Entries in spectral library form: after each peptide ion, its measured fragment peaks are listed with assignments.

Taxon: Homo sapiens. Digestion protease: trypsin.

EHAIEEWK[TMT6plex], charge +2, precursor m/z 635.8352
104.513=0.029,
110.071=0.415 immonium H,
157.133=0.030,
159.092=0.030 immonium W,
166.061=0.130,
176.082=0.060,
194.093=0.036,
204.077=0.044,
209.104=0.108 internal-HA,
221.103=0.490,
230.170=0.405 intact tag,
237.099=0.060,
239.115=0.044 a2,
243.134=0.030 internal-IE,
249.098=0.918 b2-H2O,
249.122=0.047,
260.712=0.025,
267.109=1.000 b2,
292.139=0.050,
320.136=0.441 b3-H2O,
338.146=0.793 b3,
376.276=0.512 y1,
405.225=0.048,
433.219=0.031 b4-H2O,
451.229=0.043 b4,
490.874=0.029,
562.356=0.364 y2,
626.502=0.028,
673.385=0.047 y3-H2O,
691.399=0.302 y3,
741.456=0.029,
802.428=0.038 y4-H2O,
820.439=0.401 y4,
933.530=0.263 y5,
943.900=0.029,
1004.553=0.237 y6
Certainty: 99%

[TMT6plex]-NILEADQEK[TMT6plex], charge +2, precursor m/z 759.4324
230.170=1.000 intact tag,
316.218=0.097 a1,
344.214=0.574 b1,
376.274=0.345 y1,
421.029=0.071,
429.302=0.156 a2,
457.298=0.355 b2,
468.250=0.067,
531.140=0.081,
570.386=0.103 b3,
616.348=0.130 y3-NH3,
633.373=0.151 y3,
697.266=0.074,
699.422=0.129 b4,
885.488=0.139 b6,
1061.547=0.115 y7,
1361.734=0.097
Certainty: 99%

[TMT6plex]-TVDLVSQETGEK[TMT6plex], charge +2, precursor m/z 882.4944
173.149=0.064,
176.159=0.043,
186.154=0.055,
188.159=0.036,
200.438=0.034,
226.631=0.033,
230.170=0.877 intact tag,
303.223=0.056 a1,
326.427=0.036,
331.219=0.274 b1,
344.213=0.091,
376.276=0.382 y1,
430.289=0.082 b2,
457.295=0.054,
489.357=0.053,
505.318=0.046 y2,
528.334=0.192,
545.313=1.000 b3,
562.339=0.082 y3,
658.402=0.315 b4,
663.386=0.219 y4,
729.472=0.050 a5,
757.467=0.234 b5,
792.428=0.064 y5,
844.516=0.045,
917.158=0.043,
920.480=0.051 y6,
1007.535=0.312 y7,
1040.513=0.039,
1101.587=0.056 b8,
1106.584=0.074 y8,
1219.676=0.191 y9,
1534.837=0.049,
1606.850=0.074,
1609.843=0.064
Certainty: 99%

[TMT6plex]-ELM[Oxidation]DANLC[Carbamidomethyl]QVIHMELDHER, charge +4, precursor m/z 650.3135
110.072=0.809 immonium H,
133.044=0.135 immonium C(cam),
138.950=0.059,
141.102=0.068,
151.429=0.063,
163.958=0.064,
166.063=0.056,
166.191=0.055,
175.119=0.335 y1,
178.066=0.088,
183.113=0.060,
200.139=0.111 internal-NL-CO,
217.064=0.064,
228.136=0.077 internal-NL,
230.170=0.098 intact tag,
251.150=0.075 internal-IH,
289.096=0.401 internal-C[Carbamidomethyl]Q,
331.219=0.070 a1,
338.211=0.083,
359.215=0.408 b1,
388.164=0.273 internal-NLC[Carbamidomethyl],
396.157=0.059,
402.178=0.067,
441.222=0.724 y3,
472.296=1.000 b2,
619.334=0.105 b3,
669.337=0.069 y5,
670.356=0.566,
734.358=0.611 b4,
798.377=0.118 y6,
805.398=0.094 b5,
855.448=0.074 b6-CH4SO,
876.408=0.070,
919.439=0.213 b6,
929.418=0.358 y7,
1046.179=0.066,
1066.471=0.347 y8,
1105.384=0.062,
1179.552=0.125 y9,
2357.546=0.072
Certainty: 99%

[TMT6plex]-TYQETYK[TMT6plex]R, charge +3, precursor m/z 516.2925
101.071=0.079 immonium Q,
102.055=0.093 immonium E,
136.076=0.412 immonium Y,
158.093=0.064 y1-NH3,
173.150=0.070,
175.119=0.376 y1,
176.160=0.082,
188.160=0.085,
230.170=1.000 intact tag,
237.124=0.080,
331.217=0.175 b1,
344.213=0.192,
376.276=0.249,
398.749=0.133 y4++,
444.277=0.075,
472.271=0.174,
489.360=0.161,
494.281=0.268 b2,
507.821=0.127,
511.308=0.142,
543.309=0.191,
560.399=0.150,
622.339=0.217 b3,
656.395=0.144,
674.406=0.066,
678.415=0.095 y3-NH3,
688.460=0.082,
723.390=0.076 a4,
751.382=0.212 b4,
779.463=0.068 y4-NH3,
802.497=0.140,
852.433=0.101 b5,
873.537=0.281,
876.545=0.290,
1216.651=0.144 y7,
1230.609=0.083,
1232.615=0.110,
1236.632=0.091,
1238.628=0.079,
1388.741=0.125
Certainty: 99%